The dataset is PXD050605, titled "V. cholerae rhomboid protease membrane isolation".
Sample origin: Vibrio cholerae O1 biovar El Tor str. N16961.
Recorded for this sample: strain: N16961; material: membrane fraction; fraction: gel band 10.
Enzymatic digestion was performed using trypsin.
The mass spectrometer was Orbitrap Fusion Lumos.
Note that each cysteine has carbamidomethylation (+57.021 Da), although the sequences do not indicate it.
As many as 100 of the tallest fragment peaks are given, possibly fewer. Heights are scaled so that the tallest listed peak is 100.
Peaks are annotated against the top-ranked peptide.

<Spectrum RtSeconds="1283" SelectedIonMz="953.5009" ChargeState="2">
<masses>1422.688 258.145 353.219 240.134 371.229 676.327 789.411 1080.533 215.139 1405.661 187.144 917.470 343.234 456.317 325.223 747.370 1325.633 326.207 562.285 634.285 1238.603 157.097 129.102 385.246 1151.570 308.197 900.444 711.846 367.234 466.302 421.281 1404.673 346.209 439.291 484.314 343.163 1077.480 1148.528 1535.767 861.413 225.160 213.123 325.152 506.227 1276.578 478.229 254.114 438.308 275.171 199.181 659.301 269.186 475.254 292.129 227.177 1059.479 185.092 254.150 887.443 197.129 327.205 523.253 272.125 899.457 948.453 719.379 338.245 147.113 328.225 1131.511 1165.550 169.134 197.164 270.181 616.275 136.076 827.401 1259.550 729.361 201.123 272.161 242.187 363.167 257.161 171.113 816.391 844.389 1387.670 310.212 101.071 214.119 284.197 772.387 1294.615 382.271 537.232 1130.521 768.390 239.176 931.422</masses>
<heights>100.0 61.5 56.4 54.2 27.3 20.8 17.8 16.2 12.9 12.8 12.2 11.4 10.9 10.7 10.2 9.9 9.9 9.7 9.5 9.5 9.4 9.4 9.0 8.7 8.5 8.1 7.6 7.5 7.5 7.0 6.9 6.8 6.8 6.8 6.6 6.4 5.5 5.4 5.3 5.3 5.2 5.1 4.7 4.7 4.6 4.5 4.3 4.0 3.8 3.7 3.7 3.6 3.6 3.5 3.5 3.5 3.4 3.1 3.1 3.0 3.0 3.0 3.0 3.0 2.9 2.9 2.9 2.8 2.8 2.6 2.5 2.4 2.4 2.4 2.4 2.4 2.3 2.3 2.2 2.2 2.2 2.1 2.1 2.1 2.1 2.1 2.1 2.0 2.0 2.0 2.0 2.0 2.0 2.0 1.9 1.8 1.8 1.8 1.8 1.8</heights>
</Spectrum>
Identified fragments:
- 1422.688: y13+
- 258.145: b3+
- 353.219: b4-H2O+
- 240.134: b3-H2O+
- 371.229: b4+
- 676.327: y6+
- 789.411: y7+
- 1080.533: y9+
- 215.139: int(TL)
- 1405.661: y13-NH3+
- 187.144: int(TL-CO)
- 917.470: y8+
- 343.234: a4+
- 456.317: a5+
- 1325.633: y12+
- 562.285: y5+
- 634.285: int(PSSAYQ)
- 1238.603: y11+
- 157.097: b2+
- 129.102: a2+
- 1151.570: y10+
- 900.444: y8-NH3+
- 711.846: y13++
- 466.302: b5-H2O+
- 1404.673: y13-H2O+
- 346.209: y3+
- 484.314: b5+
- 343.163: int(PSSA)
- 1535.767: y14+
- 506.227: int(PSSAY)
- 254.114: int(PSS-H2O)
- 275.171: y2+
- 199.181: int(LL-CO)
- 659.301: y6-NH3+
- 475.254: y4+
- 292.129: int(YQ)
- 227.177: int(LL)
- 185.092: int(PS)
- 197.129: int(TL-H2O)
- 272.125: int(PSS)
- 899.457: y8-H2O+
- 147.113: y1+
- 328.225: int(TLL)
- 136.076: Y immonium
- 201.123: int(VT)
- 363.167: int(AYQ)
- 257.161: y2-H2O+
- 310.212: int(TLL-H2O)
- 101.071: Q immonium
- 772.387: y7-NH3+
- 768.390: y14++
Plausible peptides:
1) GVTLLPSSAYQLNSEAQK (99%)
Modifications: none
Molecular formula: C83H136N22O29
Explained intensity: 76%
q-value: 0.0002
Source protein: Peptidoglycan binding protein CsiV (VC_1887, Q9KQW1)
Residues: 79-96
Protein's organism: Vibrio cholerae
Residues whose order the peaks leave open: G1-V2